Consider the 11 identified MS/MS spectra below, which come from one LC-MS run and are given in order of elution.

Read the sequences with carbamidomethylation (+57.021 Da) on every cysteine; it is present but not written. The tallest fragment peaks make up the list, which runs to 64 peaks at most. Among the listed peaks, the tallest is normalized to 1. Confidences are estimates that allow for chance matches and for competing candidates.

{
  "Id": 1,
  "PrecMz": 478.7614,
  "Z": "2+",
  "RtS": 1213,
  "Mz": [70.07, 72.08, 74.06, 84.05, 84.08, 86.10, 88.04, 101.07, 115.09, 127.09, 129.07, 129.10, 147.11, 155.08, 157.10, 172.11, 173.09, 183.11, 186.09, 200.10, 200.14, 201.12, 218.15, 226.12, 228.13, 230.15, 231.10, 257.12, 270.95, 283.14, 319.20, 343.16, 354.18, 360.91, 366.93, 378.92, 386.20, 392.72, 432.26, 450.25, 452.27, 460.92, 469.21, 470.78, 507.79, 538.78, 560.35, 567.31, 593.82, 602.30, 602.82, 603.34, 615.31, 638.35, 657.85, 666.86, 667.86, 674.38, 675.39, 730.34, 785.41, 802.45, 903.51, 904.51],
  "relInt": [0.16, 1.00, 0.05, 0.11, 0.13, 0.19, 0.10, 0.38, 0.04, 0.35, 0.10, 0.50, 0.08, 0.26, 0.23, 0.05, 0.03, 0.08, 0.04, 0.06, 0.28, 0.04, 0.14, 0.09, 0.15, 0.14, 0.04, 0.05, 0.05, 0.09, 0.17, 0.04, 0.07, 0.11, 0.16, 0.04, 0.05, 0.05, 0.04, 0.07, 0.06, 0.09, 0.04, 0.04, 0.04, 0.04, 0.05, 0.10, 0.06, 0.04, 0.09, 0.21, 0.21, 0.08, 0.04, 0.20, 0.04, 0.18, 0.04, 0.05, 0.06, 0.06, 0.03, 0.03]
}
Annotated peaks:
P immonium: 70.07
V immonium: 72.08
T immonium: 74.06
Q-NH3 immonium: 84.05
K-NH3 immonium: 84.08
Q immonium: 101.07
a2: 127.09
b2: 155.08
y2-H2O: 200.14
y2-NH3: 201.12
y2: 218.15
internal AAN: 257.12
b3: 283.14
y3: 319.20
b4: 354.18
internal ANVT: 386.20
y8-H2O^2: 392.72
y9^2: 450.25
y6: 603.34
y7: 674.38
y8-NH3: 785.41
Peptide matches: {"GPQAANVTKA": "99%"}
Precursor mass error: -0.5 ppm
Species: Bacillus atrophaeus

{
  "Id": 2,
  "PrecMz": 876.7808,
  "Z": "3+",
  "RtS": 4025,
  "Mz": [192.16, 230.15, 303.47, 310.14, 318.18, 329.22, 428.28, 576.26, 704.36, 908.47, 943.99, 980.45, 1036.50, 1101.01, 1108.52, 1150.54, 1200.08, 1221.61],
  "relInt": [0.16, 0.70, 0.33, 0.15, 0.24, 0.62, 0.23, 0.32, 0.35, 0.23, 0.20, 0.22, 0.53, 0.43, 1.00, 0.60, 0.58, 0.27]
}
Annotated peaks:
b2: 230.15
y3: 318.18
b3: 329.22
b4: 428.28
y5: 576.26
b14^2: 704.36
y8: 980.45
y20^2: 1036.50
y21^2: 1101.01
y10: 1108.52
y22^2: 1150.54
y23^2: 1200.08
y11: 1221.61
Peptide matches: {"TKVVEGEAGGITQHIGAYQIEENGK": "90%"}
Precursor mass error: +0.6 ppm
Species: Bacillus atrophaeus

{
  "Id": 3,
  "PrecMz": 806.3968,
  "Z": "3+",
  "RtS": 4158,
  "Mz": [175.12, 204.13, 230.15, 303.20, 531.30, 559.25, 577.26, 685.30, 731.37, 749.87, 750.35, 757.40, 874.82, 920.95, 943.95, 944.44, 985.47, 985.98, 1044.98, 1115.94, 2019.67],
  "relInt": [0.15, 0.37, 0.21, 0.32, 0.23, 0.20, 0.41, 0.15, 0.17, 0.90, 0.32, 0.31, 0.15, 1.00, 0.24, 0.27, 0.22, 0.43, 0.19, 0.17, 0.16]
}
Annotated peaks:
y2: 204.13
internal TK: 230.15
y3: 303.20
y5: 531.30
b5-H2O: 559.25
b5: 577.26
y7: 731.37
y14^2: 757.40
y17^2: 920.95
b17^2: 943.95
y18^2: 985.47
Peptide matches: {"MSTKEPDDTPVRLTDEAPMVGK": "90%"}
Precursor mass error: +3.0 ppm
Species: Bacillus atrophaeus

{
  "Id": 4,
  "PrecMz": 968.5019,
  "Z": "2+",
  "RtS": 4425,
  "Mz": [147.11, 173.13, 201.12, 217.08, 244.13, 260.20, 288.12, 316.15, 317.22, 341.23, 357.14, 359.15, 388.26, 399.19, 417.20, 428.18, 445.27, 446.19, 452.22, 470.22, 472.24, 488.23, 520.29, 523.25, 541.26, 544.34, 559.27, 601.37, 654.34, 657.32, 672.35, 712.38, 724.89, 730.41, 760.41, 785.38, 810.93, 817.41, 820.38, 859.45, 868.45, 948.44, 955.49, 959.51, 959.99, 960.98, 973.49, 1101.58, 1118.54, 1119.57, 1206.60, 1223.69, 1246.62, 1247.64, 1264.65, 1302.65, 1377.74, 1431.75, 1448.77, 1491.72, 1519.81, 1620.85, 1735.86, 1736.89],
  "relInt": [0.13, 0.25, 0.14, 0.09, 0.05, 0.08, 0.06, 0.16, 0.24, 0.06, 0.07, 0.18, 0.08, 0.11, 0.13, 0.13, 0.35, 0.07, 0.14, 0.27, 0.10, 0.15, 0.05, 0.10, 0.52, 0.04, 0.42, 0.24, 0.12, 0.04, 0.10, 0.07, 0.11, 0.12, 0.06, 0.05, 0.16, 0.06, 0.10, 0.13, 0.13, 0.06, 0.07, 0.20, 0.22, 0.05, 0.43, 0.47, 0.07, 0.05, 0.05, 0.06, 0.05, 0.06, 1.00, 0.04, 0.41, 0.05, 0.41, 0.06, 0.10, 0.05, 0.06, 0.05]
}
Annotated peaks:
y1: 147.11
a2: 173.13
b2: 201.12
internal DT: 217.08
internal TAA: 244.13
y2: 260.20
internal DTA: 288.12
b3: 316.15
y3: 317.22
internal DTAA: 359.15
y4: 388.26
b4-H2O: 399.19
b4: 417.20
y5: 445.27
b5-H2O: 470.22
b5: 488.23
b6-H2O: 541.26
y6: 544.34
b6: 559.27
y7: 601.37
b7-H2O: 654.34
b7: 672.35
y14^2: 724.89
y8: 730.41
y15^2: 760.41
y16^2: 810.93
b8-H2O: 817.41
y9: 859.45
y17^2: 868.45
y10-H2O: 955.49
parent-H2O^2: 959.51
parent-NH3^2: 959.99
y10: 973.49
y11: 1101.58
b11: 1206.60
y12-NH3: 1247.64
y12: 1264.65
y13: 1377.74
y14-NH3: 1431.75
y14: 1448.77
b14: 1491.72
y15: 1519.81
y16: 1620.85
y17: 1735.86
Peptide matches: {"SIDTAAIYKNEEGVGAGIK": "99%"}
Precursor mass error: -2.9 ppm
Species: Bacillus atrophaeus

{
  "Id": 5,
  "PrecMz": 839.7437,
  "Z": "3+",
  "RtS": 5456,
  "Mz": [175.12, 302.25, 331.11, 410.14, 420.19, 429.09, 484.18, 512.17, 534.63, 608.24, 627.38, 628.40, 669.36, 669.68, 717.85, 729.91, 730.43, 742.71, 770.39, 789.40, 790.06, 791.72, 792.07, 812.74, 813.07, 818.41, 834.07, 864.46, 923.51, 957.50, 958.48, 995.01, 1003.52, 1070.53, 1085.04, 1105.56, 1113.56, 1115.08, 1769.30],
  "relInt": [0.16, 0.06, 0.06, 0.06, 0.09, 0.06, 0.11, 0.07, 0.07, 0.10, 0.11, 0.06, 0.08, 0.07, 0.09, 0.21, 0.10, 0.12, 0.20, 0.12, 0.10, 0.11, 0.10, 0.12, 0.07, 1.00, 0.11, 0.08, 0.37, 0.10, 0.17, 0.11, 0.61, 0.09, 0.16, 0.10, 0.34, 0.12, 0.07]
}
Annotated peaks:
y1: 175.12
b4-H2O: 331.11
a5: 484.18
b5: 512.17
y12^2: 729.91
y19^3: 742.71
y20^3: 791.72
parent-CH4SO^3: 818.41
parent-NH3^3: 834.07
y16^2: 923.51
y17-NH3^2: 995.01
y17^2: 1003.52
y18^2: 1085.04
y19^2: 1113.56
Peptide matches: {"SGM[+15.9949]GYCGSKDLLALREEAQFIR": "90%"}
Precursor mass error: -2.3 ppm
Species: Bacillus atrophaeus

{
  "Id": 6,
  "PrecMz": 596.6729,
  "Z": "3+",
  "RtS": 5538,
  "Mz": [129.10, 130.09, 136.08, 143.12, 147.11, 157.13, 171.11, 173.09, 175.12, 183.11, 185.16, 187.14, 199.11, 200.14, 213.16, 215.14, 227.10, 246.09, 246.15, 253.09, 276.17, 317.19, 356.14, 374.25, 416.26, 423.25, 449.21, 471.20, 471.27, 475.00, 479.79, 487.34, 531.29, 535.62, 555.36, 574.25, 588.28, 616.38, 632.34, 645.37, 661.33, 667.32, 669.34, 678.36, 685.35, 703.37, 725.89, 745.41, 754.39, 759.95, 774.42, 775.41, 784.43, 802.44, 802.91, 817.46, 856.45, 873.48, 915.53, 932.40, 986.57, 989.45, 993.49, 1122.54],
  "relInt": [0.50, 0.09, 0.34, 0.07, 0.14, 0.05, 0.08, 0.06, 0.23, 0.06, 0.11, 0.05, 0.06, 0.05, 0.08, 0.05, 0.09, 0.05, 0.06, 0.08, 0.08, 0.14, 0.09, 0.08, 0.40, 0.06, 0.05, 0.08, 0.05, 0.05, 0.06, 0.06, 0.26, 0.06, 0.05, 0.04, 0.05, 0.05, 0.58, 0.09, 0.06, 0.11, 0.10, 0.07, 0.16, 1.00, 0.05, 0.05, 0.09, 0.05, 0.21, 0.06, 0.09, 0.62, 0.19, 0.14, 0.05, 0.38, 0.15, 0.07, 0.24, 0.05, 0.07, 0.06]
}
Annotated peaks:
internal VA-CO: 143.12
internal VA: 171.11
internal AT: 173.09
y1: 175.12
internal VL-CO: 185.16
internal VL: 213.16
y2: 246.15
b2: 276.17
y3: 317.19
y4: 416.26
y5: 531.29
y6: 632.34
b6: 645.37
b13-NH3^2: 678.36
y7: 703.37
b7: 774.42
y8-H2O: 784.43
y8: 802.44
b8-NH3: 856.45
b8: 873.48
y9: 915.53
b9: 986.57
Peptide matches: {"FKQGAIEVLVATDVAAR": "98%"}
Precursor mass error: +1.5 ppm
Species: Bacillus atrophaeus

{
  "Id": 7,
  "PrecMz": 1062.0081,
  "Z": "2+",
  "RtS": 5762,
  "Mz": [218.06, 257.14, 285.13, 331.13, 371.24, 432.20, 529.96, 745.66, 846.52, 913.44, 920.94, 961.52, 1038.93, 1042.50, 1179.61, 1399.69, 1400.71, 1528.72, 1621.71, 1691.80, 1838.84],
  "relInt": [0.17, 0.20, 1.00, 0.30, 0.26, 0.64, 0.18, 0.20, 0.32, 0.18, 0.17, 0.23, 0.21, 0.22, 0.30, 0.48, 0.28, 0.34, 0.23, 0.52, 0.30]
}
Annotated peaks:
a2: 257.14
b2: 285.13
y3: 371.24
b3: 432.20
y7: 846.52
y10: 1179.61
y12: 1399.69
y13: 1528.72
y14: 1691.80
Peptide matches: {"FHFYEGYSMDKVTFPVR": "90%"}
Precursor mass error: +1.6 ppm
Species: Bacillus atrophaeus

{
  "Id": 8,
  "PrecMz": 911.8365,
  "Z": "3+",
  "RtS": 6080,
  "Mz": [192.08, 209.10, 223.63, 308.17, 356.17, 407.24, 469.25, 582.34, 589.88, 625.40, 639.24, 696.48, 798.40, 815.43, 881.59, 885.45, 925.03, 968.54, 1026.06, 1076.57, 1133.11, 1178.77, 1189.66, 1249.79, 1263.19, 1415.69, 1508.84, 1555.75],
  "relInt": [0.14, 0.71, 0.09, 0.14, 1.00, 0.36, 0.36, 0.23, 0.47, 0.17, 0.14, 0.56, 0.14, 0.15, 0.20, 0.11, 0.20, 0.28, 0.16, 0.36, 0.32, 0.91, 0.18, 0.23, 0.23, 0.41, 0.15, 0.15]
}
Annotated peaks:
b2: 209.10
b3: 356.17
b4: 469.25
b5: 582.34
y11^2: 589.88
y12^2: 625.40
y6: 696.48
b7: 798.40
y8: 881.59
b8: 885.45
y18^2: 925.03
y19^2: 968.54
y20^2: 1026.06
y21^2: 1076.57
y22^2: 1133.11
y11: 1178.77
y23^2: 1189.66
y12: 1249.79
y24^2: 1263.19
b15: 1555.75
Peptide matches: {"AHFILTDSGGVQEEAPSLGKPVLVLR": "90%"}
Precursor mass error: +0.6 ppm
Species: Bacillus atrophaeus

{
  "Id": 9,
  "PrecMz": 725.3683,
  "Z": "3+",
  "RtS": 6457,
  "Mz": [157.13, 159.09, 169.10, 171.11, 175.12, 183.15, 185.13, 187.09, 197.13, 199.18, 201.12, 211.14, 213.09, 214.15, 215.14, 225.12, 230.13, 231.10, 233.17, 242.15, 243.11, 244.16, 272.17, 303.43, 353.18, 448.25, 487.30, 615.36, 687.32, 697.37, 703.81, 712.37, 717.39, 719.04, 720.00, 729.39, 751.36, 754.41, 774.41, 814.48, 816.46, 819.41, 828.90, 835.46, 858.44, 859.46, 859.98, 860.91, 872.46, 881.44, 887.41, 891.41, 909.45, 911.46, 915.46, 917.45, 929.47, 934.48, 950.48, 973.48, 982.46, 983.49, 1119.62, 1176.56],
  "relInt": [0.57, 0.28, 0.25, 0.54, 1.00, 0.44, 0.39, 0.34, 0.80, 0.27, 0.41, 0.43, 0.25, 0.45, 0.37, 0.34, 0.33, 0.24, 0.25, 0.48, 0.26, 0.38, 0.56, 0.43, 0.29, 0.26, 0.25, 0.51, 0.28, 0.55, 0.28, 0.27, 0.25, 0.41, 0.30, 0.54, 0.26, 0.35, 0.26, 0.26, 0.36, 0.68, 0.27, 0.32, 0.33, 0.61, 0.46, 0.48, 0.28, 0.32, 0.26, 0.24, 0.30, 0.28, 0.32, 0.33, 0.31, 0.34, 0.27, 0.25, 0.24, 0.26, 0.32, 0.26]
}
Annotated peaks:
y1: 175.12
a2: 183.15
b2: 211.14
internal NGA: 243.11
y4: 487.30
y6: 615.36
y7-NH3: 712.37
b6: 717.39
y7: 729.39
b7: 816.46
y8: 858.44
y9-H2O: 911.46
y9: 929.47
y18-H2O^2: 973.48
y18^2: 982.46
Peptide matches: {"IPYMLVVGDQEAENGAVNVR": "90%"}
Precursor mass error: -0.3 ppm
Species: Bacillus atrophaeus

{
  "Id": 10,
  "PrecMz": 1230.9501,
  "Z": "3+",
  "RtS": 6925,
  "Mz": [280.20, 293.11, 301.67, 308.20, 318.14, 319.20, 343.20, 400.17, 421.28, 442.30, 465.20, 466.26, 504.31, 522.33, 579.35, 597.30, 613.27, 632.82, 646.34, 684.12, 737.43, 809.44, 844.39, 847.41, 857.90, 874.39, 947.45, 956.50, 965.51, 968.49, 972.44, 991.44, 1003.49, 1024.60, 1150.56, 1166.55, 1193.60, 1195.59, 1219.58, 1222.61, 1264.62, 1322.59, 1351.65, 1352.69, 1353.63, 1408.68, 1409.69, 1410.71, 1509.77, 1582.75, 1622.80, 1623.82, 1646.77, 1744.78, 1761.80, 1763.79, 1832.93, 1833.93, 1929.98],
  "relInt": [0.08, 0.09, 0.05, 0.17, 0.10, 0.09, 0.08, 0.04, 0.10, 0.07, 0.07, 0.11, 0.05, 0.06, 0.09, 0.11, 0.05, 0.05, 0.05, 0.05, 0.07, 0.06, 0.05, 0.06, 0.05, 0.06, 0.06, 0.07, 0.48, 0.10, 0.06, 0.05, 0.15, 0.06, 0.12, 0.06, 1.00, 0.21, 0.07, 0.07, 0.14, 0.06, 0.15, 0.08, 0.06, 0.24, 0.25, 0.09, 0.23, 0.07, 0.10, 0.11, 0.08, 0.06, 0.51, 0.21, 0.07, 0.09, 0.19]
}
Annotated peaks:
internal YE: 293.11
internal PPI: 308.20
b3-H2O: 318.14
y3: 319.20
internal KVD: 343.20
internal PPIL: 421.28
b4: 465.20
y4: 466.26
internal PPILT: 522.33
y5: 579.35
y11^2: 597.30
y12^2: 632.82
y7: 809.44
y19-H2O^2: 956.50
y19^2: 965.51
y11: 1193.60
y12: 1264.62
y13: 1351.65
y26^2: 1352.69
b25-H2O^2: 1353.63
y14: 1408.68
y14+i: 1409.69
y15: 1509.77
y16: 1622.80
b14: 1646.77
b15-NH3: 1744.78
b15: 1761.80
y18: 1832.93
y18+i: 1833.93
y19: 1929.98
Peptide matches: {"ATYEFFNNEGFVKVDPPILTGSAPEGTTELFATK": "90%"}
Precursor mass error: +3.9 ppm
Species: Bacillus atrophaeus

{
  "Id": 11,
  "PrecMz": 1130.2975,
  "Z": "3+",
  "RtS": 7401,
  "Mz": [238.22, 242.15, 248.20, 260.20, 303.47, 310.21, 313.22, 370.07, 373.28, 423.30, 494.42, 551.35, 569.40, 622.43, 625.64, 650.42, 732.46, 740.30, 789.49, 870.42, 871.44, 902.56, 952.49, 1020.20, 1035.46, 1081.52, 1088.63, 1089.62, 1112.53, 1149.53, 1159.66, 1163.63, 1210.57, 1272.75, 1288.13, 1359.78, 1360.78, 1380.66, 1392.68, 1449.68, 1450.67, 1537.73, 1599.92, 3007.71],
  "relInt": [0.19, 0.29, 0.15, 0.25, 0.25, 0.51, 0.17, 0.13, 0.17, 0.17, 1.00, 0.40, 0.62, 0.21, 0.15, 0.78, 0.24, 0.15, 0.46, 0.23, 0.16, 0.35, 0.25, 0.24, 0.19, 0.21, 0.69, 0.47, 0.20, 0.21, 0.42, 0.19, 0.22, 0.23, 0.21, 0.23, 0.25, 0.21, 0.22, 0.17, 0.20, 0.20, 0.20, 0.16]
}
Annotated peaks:
b3: 242.15
y2: 260.20
internal VPI: 310.21
y3: 373.28
internal PVII: 423.30
b6: 551.35
y5: 569.40
b7: 650.42
y6: 732.46
y7: 789.49
y8: 902.56
y10: 1088.63
y11: 1159.66
y12: 1272.75
y13: 1359.78
y13+i: 1360.78
Peptide matches: {"LAGVPIVPGSQGIINNAEEAVSLAGEIGYPVIIK": "90%"}
Precursor mass error: +1.6 ppm
Species: Bacillus atrophaeus

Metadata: Source species: Bacillus atrophaeus ATCC 9372. Spore proteins briefly migrated on SDS-PAGE, excised as a single band, trypsin digested, and analysed by LC-MS/MS on a Q Exactive HF. Experimental condition: strain: ATCC 9372; material: spores; extract: SDS-PAGE single band, trypsin digest. The proteins had been digested by trypsin. The instrument in this experiment was Q Exactive HF.